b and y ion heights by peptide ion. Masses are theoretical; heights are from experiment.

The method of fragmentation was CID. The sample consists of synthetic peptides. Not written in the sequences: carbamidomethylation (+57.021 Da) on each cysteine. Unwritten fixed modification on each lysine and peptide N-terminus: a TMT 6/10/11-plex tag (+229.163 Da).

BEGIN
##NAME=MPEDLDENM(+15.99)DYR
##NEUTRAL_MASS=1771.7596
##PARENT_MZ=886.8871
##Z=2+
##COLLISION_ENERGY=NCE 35
Peak m/z|height|Annotation
338.182|818|y(2)
361.211|364|b(1)
587.306|182|b(3)
702.333|1000|b(4)
714.288|91|y(5)
815.417|91|b(5)
843.330|364|y(6)
930.444|818|b(6)
1059.487|273|b(7)
1071.441|545|y(8)
1412.563|545|y(11)
1435.592|545|b(10)
END

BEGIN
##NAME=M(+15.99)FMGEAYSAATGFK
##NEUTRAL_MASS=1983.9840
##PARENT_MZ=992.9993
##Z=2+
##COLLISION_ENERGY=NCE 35
Peak m/z|height|Annotation
376.276|670|y(1)
377.206|260|b(1)
523.344|210|y(2)
524.274|140|b(2)
537.295|150|y(8) 2+
580.366|520|y(3)
637.335|30|y(10) 2+
655.315|230|b(3)
665.846|10|y(11) 2+
681.413|620|y(4)
712.336|100|b(4)
731.366|30|y(12) 2+
752.450|680|y(5)
823.488|410|y(6)
841.379|470|b(5)
910.520|1000|y(7)
912.416|380|b(6)
1073.583|610|y(8)
1075.479|430|b(7)
1144.620|790|y(9)
1162.511|200|b(8)
1233.548|180|b(9)
1273.663|140|y(10)
1304.585|230|b(10)
1330.684|580|y(11)
1405.633|140|b(11)
1461.724|370|y(12)
1462.654|160|b(12)
1608.793|330|y(13)
1609.723|520|b(13)
END

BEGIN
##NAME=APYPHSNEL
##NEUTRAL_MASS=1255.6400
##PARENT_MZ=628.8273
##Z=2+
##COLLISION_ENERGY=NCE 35
Peak m/z|height|Annotation
301.207|50|b(1)
375.187|10|y(3)
398.260|90|b(2)
441.737|120|b(6) 2+
462.219|20|y(4)
498.759|150|b(7) 2+
561.323|350|b(3)
563.280|1000|b(8) 2+
599.278|20|y(5)
658.376|20|b(4)
696.331|190|y(6)
795.435|180|b(5)
882.467|50|b(6)
956.447|50|y(8)
END

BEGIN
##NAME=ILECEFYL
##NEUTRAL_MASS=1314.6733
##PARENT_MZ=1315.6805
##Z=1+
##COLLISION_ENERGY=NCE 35
Peak m/z|height|Annotation
456.338|80|b(2)
585.381|210|b(3)
745.412|160|b(4)
874.454|660|b(5)
1021.523|1000|b(6)
1184.586|920|b(7)
END

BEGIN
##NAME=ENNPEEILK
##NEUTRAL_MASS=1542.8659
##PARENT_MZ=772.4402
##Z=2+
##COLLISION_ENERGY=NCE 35
Peak m/z|height|Annotation
359.213|180|b(1)
376.276|480|y(1)
473.256|200|b(2)
479.295|10|y(6) 2+
489.360|430|y(2)
587.299|740|b(3)
602.444|350|y(3)
684.351|50|b(4)
731.486|310|y(4)
813.394|270|b(5)
860.529|60|y(5)
942.437|460|b(6)
957.582|1000|y(6)
1055.521|360|b(7)
1071.625|170|y(7)
1168.605|430|b(8)
1185.668|280|y(8)
END